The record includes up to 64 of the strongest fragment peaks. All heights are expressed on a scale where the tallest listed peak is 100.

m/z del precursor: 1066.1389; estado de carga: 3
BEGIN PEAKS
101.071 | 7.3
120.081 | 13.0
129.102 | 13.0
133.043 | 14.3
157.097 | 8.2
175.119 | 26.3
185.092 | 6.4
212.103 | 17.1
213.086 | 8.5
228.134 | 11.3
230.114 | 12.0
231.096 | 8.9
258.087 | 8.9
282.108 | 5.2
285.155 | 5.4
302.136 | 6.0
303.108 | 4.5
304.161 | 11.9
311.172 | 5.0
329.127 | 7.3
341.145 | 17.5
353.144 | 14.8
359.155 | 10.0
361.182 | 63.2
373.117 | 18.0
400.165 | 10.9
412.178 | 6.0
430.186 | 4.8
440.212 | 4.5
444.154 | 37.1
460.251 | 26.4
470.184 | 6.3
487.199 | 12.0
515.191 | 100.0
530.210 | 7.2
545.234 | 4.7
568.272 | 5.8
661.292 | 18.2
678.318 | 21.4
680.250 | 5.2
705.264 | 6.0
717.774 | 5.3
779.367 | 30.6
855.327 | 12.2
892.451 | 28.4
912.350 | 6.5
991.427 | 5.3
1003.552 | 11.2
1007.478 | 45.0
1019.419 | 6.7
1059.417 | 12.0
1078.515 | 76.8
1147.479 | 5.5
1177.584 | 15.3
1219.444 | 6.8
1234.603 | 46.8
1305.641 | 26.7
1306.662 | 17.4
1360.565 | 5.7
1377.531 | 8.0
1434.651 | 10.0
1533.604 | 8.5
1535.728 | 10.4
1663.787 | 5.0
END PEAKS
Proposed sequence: DPC(+57.02)AAPNEGFC(+57.02)SAGVQTEAGVADLTW(+31.99)VGER (confidence 90%)
Formula: C133H202N38O50S2; Backbone bonds with an ion: 22 of 29; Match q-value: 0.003; Source protein: Methylosome protein WDR77 (WDR77, Q9BQA1); Position in protein: 63-92; Taxon: Homo sapiens; Measured neutral mass: 3195.395 Da; Residues the ladder does not order: D1-P2, P6-E8, S12-V15, T17-E18
Assigned peaks: 175.119 = y1+; 304.161 = y2+; 361.182 = y3+; 460.251 = y4+; 678.318 = y5+; 779.367 = y6+; 892.451 = y7+; 1007.478 = y8+; 1078.515 = y9+; 1177.584 = y10+; 1234.603 = y11+; 1305.641 = y12+; 1535.728 = y14+; 1663.787 = y15+; 213.086 = b2+; 373.117 = b3+; 444.154 = b4+; 515.191 = b5+; 855.327 = b8+; 912.350 = b9+; 1059.417 = b10+; 1219.444 = b11+; 1533.604 = b15+; 661.292 = y5-NH3+; 185.092 = a2+; 487.199 = a5+; 129.102 = GV-CO internal; 157.097 = GV internal; 212.103 = PN internal; 228.134 = VQ internal; 230.114 = QT internal; 231.096 = TE internal; 285.155 = GVQ internal; 302.136 = TEA internal; 329.127 = PC(+57.02)A internal; 341.145 = PNE internal; 359.155 = QTE internal; 400.165 = PC(+57.02)AA internal; 545.234 = PNEGF internal; 705.264 = PNEGFC(+57.02) internal; 101.071 = Q immonium; 120.081 = F immonium; 133.043 = C(cam) immonium

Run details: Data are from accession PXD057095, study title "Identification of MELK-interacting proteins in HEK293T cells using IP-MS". The material is from Homo sapiens. Experimental condition: strain: HEK293T; material: cell lysate; extract: anti-FLAG immunoprecipitate, 3×FLAG peptide eluate; time: 48 h after transfection. enzyme=trypsin. Spectra from Q Exactive HF, fragmentation method HCD.